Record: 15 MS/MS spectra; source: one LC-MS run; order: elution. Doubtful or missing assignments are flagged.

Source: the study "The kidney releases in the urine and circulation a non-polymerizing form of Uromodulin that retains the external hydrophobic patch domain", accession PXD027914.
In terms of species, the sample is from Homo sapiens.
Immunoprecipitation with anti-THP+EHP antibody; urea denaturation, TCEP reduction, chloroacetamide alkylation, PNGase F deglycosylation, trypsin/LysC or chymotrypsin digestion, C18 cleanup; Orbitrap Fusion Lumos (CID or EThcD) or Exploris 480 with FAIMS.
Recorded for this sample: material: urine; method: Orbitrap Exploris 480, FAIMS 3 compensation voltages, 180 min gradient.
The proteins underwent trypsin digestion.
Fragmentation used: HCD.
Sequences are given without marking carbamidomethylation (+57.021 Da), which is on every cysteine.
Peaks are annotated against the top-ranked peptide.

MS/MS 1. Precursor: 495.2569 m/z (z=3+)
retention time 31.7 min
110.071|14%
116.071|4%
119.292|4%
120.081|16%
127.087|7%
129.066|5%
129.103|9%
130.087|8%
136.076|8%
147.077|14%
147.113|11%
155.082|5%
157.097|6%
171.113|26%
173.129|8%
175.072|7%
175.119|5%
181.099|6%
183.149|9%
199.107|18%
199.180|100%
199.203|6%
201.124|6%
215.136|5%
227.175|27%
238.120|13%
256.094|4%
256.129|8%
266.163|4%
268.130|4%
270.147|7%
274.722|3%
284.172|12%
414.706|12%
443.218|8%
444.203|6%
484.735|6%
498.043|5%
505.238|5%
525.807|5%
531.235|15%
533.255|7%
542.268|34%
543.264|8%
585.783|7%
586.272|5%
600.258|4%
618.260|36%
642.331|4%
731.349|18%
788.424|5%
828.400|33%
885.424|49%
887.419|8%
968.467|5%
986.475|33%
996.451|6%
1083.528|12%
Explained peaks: 147.11: y1 +K | 284.17: y2 +H | 444.20: y3 +C | 531.24: y4 +S | 618.26: y5 +S | 731.35: y6 +L | 828.40: y7 +P | 414.71: y7++ | 885.42: y8 +G | 443.22: y8++ | 986.48: y9 +T | 1083.53: y10 +P | 542.27: y10++ | 585.78: y11++ +S | 227.18: b2 +LL | 129.10: y1-H2O | 130.09: y1-NH3 | 266.16: y2-H2O | 600.26: y5-H2O | 968.47: y9-H2O | 484.74: y9-H2O++ | 533.26: y10-H2O++ | 199.18: a2 | 127.09: internal GP-CO | 147.08: internal SS-CO | 155.08: internal GP | 171.11: internal PT-CO | 173.13: internal LS-CO | 175.07: internal SS | 181.10: internal PT-H2O | 199.11: internal PT | 201.12: internal LS | 238.12: internal PTG-H2O | 256.13: internal PTG | 110.07: imm. H
Ranked matches:
1. LLSSPTGPLSSCHK	very high, 99%

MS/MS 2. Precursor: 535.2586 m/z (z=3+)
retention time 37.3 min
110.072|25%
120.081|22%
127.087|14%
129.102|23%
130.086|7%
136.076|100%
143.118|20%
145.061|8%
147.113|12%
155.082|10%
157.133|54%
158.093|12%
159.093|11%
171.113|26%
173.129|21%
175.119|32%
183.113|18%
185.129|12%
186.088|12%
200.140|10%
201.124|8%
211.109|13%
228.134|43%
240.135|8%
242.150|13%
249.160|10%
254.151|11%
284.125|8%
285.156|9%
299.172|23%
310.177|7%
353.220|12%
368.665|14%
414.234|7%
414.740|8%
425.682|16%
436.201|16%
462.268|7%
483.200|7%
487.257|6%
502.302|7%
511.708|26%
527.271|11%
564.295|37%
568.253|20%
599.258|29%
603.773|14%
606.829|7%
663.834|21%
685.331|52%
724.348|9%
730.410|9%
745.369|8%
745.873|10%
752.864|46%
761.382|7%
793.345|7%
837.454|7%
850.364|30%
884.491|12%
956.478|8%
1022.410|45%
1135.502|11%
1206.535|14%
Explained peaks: 175.12: y1 +R | 436.20: y3 +TC | 599.26: y4 +Y | 368.67: y5++ +H | 793.35: y6 +G | 850.36: y7 +G | 425.68: y7++ | 483.20: y8++ +D | 1022.41: y9 +G | 511.71: y9++ | 1135.50: y10 +L | 568.25: y10++ | 1206.54: y11 +A | 603.77: y11++ | 228.13: b2 +LN | 299.17: b3 +A | 158.09: y1-NH3 | 211.11: b2-NH3 | 200.14: a2 | 143.12: internal AV-CO | 157.13: internal AL-CO | 171.11: internal AV | 185.13: internal AL | 186.09: internal NA | 242.15: internal AVA | 285.16: internal NAV | 110.07: imm. H | 136.08: imm. Y
Ranked matches:
1. LNAVALGDGGHYTCR	very high, 99%

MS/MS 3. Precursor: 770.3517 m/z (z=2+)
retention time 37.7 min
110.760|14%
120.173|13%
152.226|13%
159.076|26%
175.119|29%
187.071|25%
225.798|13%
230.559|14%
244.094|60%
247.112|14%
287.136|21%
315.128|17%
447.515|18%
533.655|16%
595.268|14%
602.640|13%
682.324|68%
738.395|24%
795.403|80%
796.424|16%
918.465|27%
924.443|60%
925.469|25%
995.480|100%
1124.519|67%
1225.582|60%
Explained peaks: 175.12: y1 +R | 682.32: y6 | 795.40: y7 +I | 924.44: y8 +E | 995.48: y9 +A | 1124.52: y10 +E | 1225.58: y11 +T | 187.07: b2 +GE | 244.09: b3 +G | 315.13: b4 +A | 159.08: a2 | 287.14: a4
Ranked matches:
1. GEGATEAEISMTSTR	very high, 99%

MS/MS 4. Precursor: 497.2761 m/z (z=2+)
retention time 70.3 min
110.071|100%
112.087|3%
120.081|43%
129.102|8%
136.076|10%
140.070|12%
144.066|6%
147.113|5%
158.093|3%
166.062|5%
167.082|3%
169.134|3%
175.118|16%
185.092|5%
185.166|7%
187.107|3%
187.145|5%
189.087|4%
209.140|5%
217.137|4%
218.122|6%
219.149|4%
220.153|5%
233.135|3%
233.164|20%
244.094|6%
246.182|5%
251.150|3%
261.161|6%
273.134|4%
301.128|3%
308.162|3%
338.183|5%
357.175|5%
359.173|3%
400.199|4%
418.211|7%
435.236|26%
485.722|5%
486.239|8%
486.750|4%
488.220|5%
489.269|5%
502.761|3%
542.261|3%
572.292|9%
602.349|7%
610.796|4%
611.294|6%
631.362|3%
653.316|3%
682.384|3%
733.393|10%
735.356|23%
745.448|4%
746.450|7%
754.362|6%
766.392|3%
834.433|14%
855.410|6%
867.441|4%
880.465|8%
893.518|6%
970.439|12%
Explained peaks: 147.11: y1 +K | 246.18: y2 +V | 489.27: y4 +NE | 602.35: y5 +L | 733.39: y6 +M | 880.47: y7 +F | 261.16: b2 +LF | 129.10: y1-H2O | 233.16: a2 | 488.22: internal MLNE | 120.08: imm. F
Ranked matches:
1. LFMLNEVK	high, 90%

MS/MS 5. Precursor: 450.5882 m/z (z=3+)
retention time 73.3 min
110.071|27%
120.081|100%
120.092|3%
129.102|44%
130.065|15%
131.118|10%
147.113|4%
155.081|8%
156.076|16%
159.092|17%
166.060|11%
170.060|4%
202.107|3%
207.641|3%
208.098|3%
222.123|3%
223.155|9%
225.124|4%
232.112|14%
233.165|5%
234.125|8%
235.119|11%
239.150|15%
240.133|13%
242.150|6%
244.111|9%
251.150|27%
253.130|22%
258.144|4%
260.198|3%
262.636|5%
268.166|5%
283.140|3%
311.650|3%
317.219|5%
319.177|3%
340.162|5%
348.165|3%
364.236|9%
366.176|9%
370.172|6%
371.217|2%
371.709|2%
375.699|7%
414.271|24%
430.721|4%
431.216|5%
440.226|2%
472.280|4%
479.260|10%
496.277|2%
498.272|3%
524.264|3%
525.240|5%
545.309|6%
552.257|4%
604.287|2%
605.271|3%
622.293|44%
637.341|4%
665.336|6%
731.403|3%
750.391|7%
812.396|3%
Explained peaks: 147.11: y1 +K | 260.20: y2 +L | 317.22: y3 +G | 414.27: y4 +P | 207.64: y4++ | 545.31: y5 +M | 731.40: y7 +SV | 496.28: y9++ +LF | 258.14: b2 +KE | 472.28: b4 +TL | 129.10: y1-H2O | 240.13: b2-H2O | 268.17: internal PGL | 120.08: imm. F
Ranked matches:
1. KETLFSVMPGLK	very high, 98%

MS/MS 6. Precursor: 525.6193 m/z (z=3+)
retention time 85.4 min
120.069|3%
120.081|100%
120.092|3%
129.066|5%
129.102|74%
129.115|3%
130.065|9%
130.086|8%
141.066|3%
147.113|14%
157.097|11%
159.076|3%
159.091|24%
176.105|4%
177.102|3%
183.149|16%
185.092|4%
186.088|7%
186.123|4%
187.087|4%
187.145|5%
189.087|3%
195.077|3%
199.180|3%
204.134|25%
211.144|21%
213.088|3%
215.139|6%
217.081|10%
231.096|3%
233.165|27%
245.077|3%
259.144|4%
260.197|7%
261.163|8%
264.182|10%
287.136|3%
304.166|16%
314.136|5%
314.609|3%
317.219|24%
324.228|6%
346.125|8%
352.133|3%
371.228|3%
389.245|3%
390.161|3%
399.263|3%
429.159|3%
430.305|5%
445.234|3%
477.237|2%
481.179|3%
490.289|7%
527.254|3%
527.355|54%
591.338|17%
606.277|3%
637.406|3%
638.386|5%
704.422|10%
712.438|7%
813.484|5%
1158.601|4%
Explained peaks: 147.11: y1 +K | 204.13: y2 +G | 317.22: y3 +I | 430.31: y4 +L | 527.36: y5 +P | 264.18: y5++ | 712.44: y7 +GQ | 813.48: y8 +T | 1158.60: y11 +TN[+0.9840]E | 157.10: b2 +GV | 304.17: b3 +F | 130.09: y1-NH3 | 186.12: y2-H2O | 638.39: y6-NH3 | 129.10: a2 | 141.07: internal TG-H2O | 159.08: internal TG | 183.15: internal PL-CO | 186.09: internal GQ | 187.15: internal IT-CO | 189.09: internal TN[+0.9840]-CO | 211.14: internal PL | 213.09: internal ET-H2O | 215.14: internal IT | 217.08: internal TN[+0.9840] | 231.10: internal ET | 233.17: internal FI-CO | 245.08: internal N[+0.9840]E | 261.16: internal FI | 287.14: internal TGQ | 324.23: internal PLI | 346.13: internal TN[+0.9840]E | 477.24: internal FITN[+0.9840] | 120.08: imm. F
Ranked matches:
1. GVFITN[+0.9840]ETGQPLIGK	high, 90%

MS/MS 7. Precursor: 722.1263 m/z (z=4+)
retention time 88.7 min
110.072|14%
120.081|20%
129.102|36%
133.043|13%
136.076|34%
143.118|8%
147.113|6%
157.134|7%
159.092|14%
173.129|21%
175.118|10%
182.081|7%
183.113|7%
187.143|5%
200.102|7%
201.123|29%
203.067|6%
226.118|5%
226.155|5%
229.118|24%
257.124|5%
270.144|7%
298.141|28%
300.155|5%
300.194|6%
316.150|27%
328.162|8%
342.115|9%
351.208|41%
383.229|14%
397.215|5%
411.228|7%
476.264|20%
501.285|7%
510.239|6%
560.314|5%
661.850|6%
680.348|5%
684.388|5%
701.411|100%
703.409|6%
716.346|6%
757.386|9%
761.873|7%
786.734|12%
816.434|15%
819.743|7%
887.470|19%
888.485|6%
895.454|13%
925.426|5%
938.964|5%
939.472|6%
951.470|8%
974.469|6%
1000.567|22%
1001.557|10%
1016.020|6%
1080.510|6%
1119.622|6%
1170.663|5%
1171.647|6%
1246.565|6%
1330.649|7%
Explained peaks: 175.12: y1 +R | 476.26: y4 +GPF | 701.41: y6 +PK | 351.21: y6++ | 816.43: y7 +D | 887.47: y8 +A | 1000.57: y9 +L | 1170.66: y11 +GI | 895.45: y16++ | 1016.02: y18++ +LQ | 786.73: y21+++ +AQQ | 819.74: y22+++ +V | 229.12: b2 +LD | 316.15: b3 +S | 684.39: y6-NH3 | 298.14: b3-H2O | 411.23: b4-H2O | 201.12: a2 | 200.10: internal AQ | 203.07: internal DS | 226.16: internal PK | 257.12: internal QQ | 300.16: internal LAD | 300.19: internal SLV | 328.16: internal AQQ | 120.08: imm. F | 133.04: imm. C(cam)
Ranked matches:
1. LDSLVAQQLQSKN[+0.9840]ECGILADPKGPFR	high, 90%

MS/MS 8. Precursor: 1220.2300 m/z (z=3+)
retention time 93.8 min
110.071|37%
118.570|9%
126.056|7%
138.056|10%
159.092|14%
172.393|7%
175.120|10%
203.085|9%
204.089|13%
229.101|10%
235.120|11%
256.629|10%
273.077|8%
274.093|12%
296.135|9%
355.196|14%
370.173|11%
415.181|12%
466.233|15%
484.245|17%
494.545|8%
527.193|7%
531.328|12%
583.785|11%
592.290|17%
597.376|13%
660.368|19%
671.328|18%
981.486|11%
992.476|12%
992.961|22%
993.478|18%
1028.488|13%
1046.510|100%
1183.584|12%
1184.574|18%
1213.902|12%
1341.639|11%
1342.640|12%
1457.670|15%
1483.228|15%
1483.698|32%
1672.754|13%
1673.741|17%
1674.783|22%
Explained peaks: 175.12: y1 +R | 531.33: y5 | 660.37: y6 +E | 1046.51: y10 | 1183.58: y11 +H | 592.29: y11++ | 1341.64: y13 +GT | 671.33: y13++ | 992.48: y18++ | 1483.70: y27++ | 203.09: b2 +MA | 1674.78: b15 | 466.23: y9-H2O++ | 1028.49: y10-H2O | 583.79: y11-NH3++ | 1213.90: precursor-H2O+++ | 229.10: internal PM | 235.12: internal HP | 296.14: internal GTH | 415.18: internal PMW | 110.07: imm. H | 159.09: imm. W | 1342.64: y13 isotope
Ranked matches:
1. MAETCVPVLRCNTAAPMWLN[+0.9840]GTHPSSDEGIVSR via the M+1 peak	very low, 20%
2. MAETCVPVLRCN[+0.9840]TAAPMWLN[+0.9840]GTHPSSDEGIVSR	very low, 5%

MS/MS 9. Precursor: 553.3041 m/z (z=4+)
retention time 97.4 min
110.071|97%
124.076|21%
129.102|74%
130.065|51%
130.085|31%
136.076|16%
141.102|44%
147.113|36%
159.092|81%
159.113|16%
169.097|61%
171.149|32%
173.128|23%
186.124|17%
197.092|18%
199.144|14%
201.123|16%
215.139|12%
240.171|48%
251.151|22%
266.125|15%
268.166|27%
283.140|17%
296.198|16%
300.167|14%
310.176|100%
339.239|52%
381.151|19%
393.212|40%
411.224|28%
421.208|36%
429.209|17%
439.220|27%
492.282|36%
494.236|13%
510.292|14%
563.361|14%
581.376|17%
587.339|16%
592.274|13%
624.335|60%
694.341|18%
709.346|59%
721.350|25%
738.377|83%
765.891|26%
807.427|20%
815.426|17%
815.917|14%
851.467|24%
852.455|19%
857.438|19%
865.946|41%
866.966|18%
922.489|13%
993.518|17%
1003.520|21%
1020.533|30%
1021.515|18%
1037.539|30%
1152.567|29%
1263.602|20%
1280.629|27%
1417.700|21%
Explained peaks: 147.11: y1 +K | 310.18: y2 +Y | 439.22: y3 +E | 624.34: y5 +GK | 738.38: y6 +N | 851.47: y7 +L | 1037.54: y8 +W | 1152.57: y9 +D | 1280.63: y10 +Q | 709.35: y11++ +H | 765.89: y12++ +L | 815.43: y13++ +V | 865.95: y14++ +T | 922.49: y15++ +L | 199.14: b2 +VV | 268.17: b3 +S[-18.0106] | 587.34: b11++ | 129.10: y1-H2O | 130.09: y1-NH3 | 421.21: y3-H2O | 721.35: y6-NH3 | 1263.60: y10-NH3 | 857.44: y14-NH3++ | 563.36: b6-H2O | 171.15: a2 | 240.17: a3 | 141.10: internal VS[-18.0106]-CO | 169.10: internal VS[-18.0106] | 173.13: internal TV-CO | 186.12: internal GK | 201.12: internal TV | 215.14: internal LT | 251.15: internal LH | 266.13: internal HQ | 300.17: internal NGK | 381.15: internal HQD | 429.21: internal NGKE | 494.24: internal LHQD | 110.07: imm. H | 136.08: imm. Y | 159.09: imm. W
Ranked matches:
1. VVS[-18.0106]VLTVLHQDWLNGKEYK	high, 85%

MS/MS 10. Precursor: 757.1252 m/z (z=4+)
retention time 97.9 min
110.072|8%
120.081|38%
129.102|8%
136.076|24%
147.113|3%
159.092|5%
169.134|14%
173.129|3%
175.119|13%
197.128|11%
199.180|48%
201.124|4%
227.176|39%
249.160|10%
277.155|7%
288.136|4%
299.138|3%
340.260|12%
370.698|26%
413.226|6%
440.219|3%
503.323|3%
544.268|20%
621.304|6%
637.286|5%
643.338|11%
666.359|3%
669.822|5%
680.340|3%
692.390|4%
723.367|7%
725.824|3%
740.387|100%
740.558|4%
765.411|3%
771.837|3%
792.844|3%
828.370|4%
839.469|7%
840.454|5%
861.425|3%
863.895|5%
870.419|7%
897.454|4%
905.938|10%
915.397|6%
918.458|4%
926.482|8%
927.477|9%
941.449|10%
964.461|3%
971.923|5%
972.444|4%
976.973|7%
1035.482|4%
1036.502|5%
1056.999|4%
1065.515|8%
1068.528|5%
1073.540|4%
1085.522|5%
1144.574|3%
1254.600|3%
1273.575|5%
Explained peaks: 175.12: y1 +R | 413.23: y3 +TH | 544.27: y4 +M | 643.34: y5 +V | 740.39: y6 +P | 370.70: y6++ | 926.48: y8 +SV | 1065.52: y20++ | 227.18: b2 +II | 340.26: b3 +L | 503.32: b4 +Y | 870.42: b15++ | 905.94: b16++ +A | 941.45: b17++ +A | 976.97: b18++ +A | 723.37: y6-NH3 | 1057.00: y20-NH3++ | 1085.52: b20-NH3++ | 199.18: a2 | 169.13: internal VP-CO | 197.13: internal VP | 249.16: internal LY-CO | 277.16: internal LY | 440.22: internal LYY | 110.07: imm. H | 120.08: imm. F | 136.08: imm. Y
Ranked matches:
1. IILYYTEPGSHVSQEAAAFSVPVMTHR plus a sodium ion in place of a proton (+21.982 Da), site not determined	high, 90%

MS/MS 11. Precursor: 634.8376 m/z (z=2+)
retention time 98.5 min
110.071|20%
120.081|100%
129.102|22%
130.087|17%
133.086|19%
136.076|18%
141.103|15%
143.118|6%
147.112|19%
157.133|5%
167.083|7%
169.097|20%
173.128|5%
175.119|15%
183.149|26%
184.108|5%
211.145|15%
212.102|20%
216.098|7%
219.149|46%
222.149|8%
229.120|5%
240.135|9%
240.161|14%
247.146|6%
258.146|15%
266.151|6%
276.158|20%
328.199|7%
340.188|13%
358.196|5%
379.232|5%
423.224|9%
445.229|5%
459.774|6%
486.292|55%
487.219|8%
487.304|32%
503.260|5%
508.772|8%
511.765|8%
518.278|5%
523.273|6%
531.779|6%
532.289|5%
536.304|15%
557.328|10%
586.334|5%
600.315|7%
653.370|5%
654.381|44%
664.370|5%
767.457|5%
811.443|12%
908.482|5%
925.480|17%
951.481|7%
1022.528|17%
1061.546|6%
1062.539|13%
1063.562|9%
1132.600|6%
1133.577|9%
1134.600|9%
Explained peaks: 147.11: y1 +K | 276.16: y2 +E | 423.22: y3 +F | 536.30: y4 +L | 664.37: y5 +Q | 811.44: y6 +F | 925.48: y7 +N | 1022.53: y8 +P | 511.77: y8++ | 247.15: b2 +FV | 129.10: y1-H2O | 130.09: y1-NH3 | 258.15: y2-H2O | 503.26: y8-NH3++ | 219.15: a2 | 600.32: internal PNFQL | 120.08: imm. F
Ranked matches:
1. FVPNFQLFEK	very high, 99%

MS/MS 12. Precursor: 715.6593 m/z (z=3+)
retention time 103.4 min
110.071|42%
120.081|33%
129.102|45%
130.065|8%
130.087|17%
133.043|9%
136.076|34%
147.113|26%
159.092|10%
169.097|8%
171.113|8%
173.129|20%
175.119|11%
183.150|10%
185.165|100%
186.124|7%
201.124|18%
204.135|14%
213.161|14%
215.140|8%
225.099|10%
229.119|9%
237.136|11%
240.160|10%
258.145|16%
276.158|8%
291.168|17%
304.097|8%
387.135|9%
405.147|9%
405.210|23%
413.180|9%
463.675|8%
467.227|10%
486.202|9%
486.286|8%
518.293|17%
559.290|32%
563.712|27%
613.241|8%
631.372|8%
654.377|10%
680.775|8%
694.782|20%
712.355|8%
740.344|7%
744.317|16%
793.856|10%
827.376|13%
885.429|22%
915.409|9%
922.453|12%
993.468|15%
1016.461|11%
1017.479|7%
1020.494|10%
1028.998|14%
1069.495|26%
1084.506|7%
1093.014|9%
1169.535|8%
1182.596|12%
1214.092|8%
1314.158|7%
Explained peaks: 147.11: y1 +K | 276.16: y2 +E | 559.29: y4 +PW | 1016.46: y17++ | 171.11: b2 +LG | 129.10: y1-H2O | 130.09: y1-NH3 | 258.15: y2-H2O | 133.04: imm. C(cam) | 136.08: imm. Y | 159.09: imm. W
Ranked matches:
1. LGQSLDCNAEVYVVPWEK with a calcium ion in place of two protons (+37.947 Da) (unlocalised)	low, 40%

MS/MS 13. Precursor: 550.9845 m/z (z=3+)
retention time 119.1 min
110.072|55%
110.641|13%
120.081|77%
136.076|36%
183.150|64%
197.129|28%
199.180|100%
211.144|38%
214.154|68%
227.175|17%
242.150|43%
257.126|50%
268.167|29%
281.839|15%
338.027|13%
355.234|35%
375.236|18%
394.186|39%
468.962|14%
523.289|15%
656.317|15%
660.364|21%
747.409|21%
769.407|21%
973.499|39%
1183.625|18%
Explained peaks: 257.13: y2 +HT | 394.19: y3 +H | 656.32: y5 +YV | 769.41: y6 +L | 973.50: y8 +GF | 1183.63: y10 +PL | 227.18: b2 +LL | 355.23: b3 +Q | 199.18: a2 | 183.15: internal LP-CO | 211.14: internal LP | 214.15: internal LQ-CO | 242.15: internal LQ | 268.17: internal PLG | 110.07: imm. H | 120.08: imm. F | 136.08: imm. Y
Ranked matches:
1. LLQLPLGFLYVHHT	very high, 99%

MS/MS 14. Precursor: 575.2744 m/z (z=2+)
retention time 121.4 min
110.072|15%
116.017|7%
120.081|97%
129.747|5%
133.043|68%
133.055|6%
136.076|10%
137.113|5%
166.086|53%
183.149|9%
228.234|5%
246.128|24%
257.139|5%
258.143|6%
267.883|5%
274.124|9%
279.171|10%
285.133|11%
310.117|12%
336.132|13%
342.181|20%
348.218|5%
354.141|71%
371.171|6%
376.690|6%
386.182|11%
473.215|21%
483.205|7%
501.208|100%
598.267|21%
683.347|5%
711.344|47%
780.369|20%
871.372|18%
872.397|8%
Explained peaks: 166.09: y1 +F | 279.17: y2 +I | 354.14: b3 +DTH | 501.21: b4 +F | 598.27: b5 +P | 711.34: b6 +I | 871.37: b7 +C | 336.13: b3-H2O | 473.22: a4 | 683.35: a6 | 246.13: internal IC-CO | 257.14: internal HF-CO | 274.12: internal IC | 285.13: internal HF | 371.17: internal PIC | 386.18: internal THF | 110.07: imm. H | 120.08: imm. F | 133.04: imm. C(cam)
Ranked matches:
1. DTHFPICIF	very high, 99%

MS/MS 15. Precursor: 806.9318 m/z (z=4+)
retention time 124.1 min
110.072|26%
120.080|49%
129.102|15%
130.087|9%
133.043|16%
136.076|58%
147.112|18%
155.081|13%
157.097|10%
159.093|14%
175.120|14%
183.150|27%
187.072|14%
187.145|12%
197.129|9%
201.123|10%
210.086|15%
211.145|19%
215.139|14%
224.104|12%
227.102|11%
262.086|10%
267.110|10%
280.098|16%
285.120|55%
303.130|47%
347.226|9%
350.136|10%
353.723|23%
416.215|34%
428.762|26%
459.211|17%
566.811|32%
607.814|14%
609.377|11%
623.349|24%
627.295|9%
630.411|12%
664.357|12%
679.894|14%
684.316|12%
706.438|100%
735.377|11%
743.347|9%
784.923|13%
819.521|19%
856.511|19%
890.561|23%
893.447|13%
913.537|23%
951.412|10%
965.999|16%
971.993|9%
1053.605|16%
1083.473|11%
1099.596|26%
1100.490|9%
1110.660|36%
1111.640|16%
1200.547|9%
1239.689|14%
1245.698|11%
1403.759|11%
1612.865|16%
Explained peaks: 147.11: y1 +K | 347.23: y3 +TV | 630.41: y6 +AVL | 856.51: y8 +PE | 428.76: y8++ | 913.54: y9 +G | 1099.60: y11 +GE | 215.14: b2 +LT | 459.21: b4 +ED | 627.30: b6 +PA | 684.32: b7 +G | 893.45: b17++ | 129.10: y1-H2O | 130.09: y1-NH3 | 197.13: b2-H2O | 187.15: a2 | 110.07: imm. H
Ranked matches:
1. LTEDPAGPSQN[+0.9840]LTHPLLLQVGEGPEAVLTVK	moderate, 65%
2. LTEDPAGPSQ[+0.9840]NLTHPLLLQVGEGPEAVLTVK	very low, 15%
3. LTEDPAGPSQNLTHPLLLQ[+0.9840]VGEGPEAVLTVK	very low, 10%